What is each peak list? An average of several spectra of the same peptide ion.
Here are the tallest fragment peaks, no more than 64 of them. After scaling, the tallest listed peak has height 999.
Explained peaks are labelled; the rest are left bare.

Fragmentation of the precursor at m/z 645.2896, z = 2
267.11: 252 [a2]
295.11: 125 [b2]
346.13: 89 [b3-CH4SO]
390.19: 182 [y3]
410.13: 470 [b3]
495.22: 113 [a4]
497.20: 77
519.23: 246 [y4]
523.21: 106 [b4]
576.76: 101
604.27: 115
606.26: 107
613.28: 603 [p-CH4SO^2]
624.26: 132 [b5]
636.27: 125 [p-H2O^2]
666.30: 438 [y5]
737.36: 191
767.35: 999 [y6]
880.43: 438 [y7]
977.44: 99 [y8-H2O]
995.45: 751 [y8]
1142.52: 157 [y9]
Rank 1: M(ox)FDITFENEK (prob. 0.99)
PTMs: oxidation on M1 | Theoretical neutral mass: 1288.5646 Da

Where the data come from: The sample originates from Zea mays. Dissociation method: CID.